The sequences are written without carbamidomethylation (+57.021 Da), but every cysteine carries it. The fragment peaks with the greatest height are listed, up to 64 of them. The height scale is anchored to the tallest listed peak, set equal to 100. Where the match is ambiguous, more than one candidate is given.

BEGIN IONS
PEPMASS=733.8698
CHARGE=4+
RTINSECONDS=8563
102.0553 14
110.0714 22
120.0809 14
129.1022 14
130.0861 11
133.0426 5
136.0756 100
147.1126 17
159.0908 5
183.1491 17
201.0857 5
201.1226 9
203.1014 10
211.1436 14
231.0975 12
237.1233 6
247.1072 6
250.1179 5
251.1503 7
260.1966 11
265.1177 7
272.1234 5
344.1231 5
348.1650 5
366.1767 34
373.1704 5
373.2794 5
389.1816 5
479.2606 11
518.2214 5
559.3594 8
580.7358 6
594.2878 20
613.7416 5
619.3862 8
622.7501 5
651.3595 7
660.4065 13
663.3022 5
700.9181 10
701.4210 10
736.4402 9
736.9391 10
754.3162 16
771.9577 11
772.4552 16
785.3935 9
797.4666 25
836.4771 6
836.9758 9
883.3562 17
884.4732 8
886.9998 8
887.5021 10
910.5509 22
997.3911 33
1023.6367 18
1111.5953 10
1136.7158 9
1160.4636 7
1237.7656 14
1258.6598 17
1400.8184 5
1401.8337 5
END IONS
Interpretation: DLHLDCENYTEAAYTLLLHTWLLK
Match confidence: near certain
Mods: only the fixed ones
Theoretical neutral mass: 2931.4477 Da
Mass error: +0.8 ppm
Matched intensity: 80%
Bond coverage: 20 of 23
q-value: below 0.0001
Protein: Dedicator of cytokinesis protein 2 (Dock2, Q8C3J5)
Protein positions: 1228-1251
Measured neutral mass: 2931.450 Da
Order not fixed by the main ion series: D1-H3, N8-Y9
Identified fragments:
m/z 102.06: Imm-E
m/z 110.07: Imm-H
m/z 129.10: y_1-H2O
m/z 130.09: y_1-NH3
m/z 133.04: Imm-C(cam)
m/z 136.08: Imm-Y
m/z 147.11: y_1
m/z 159.09: Imm-W
m/z 201.09: internal-EA
m/z 201.12: a_2
m/z 203.10: internal-TE-CO
m/z 231.10: internal-TE
m/z 237.12: internal-YT-CO
m/z 247.11: internal-YT-H2O
m/z 251.15: internal-LH
m/z 260.20: y_2
m/z 265.12: internal-YT
m/z 272.12: internal-EAA
m/z 348.17: b_3-H2O
m/z 366.18: b_3
m/z 373.17: internal-TEAA
m/z 373.28: y_3
m/z 479.26: b_4
m/z 559.36: y_4
m/z 580.74: b_9^2+
m/z 594.29: b_5
m/z 619.39: y_10^2+
m/z 622.75: b_10-NH3^2+
m/z 660.41: y_5
m/z 700.92: y_11^2+
m/z 701.42: y_11^2+ isotope
m/z 736.44: y_12^2+
m/z 736.94: y_12^2+ isotope
m/z 754.32: b_6
m/z 771.96: y_13^2+
m/z 772.46: y_13^2+ isotope
m/z 797.47: y_6
m/z 836.48: y_14^2+
m/z 836.98: y_14^2+ isotope
m/z 883.36: b_7
m/z 887.00: y_15^2+
m/z 887.50: y_15^2+ isotope
m/z 910.55: y_7
m/z 1023.64: y_8
m/z 1136.72: y_9
m/z 1160.46: b_9
m/z 1237.77: y_10
m/z 1400.82: y_11
m/z 1401.83: y_11 isotope

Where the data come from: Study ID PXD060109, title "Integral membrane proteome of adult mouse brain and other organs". Taxon: Mus musculus. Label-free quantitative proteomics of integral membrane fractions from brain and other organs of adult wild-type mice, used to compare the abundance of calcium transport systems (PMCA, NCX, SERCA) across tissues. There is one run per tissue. Recorded for this sample: genotype: wild type; material: spleen; extract: integral membrane fraction (carbonate-extracted); time: adult. Enzyme: trypsin.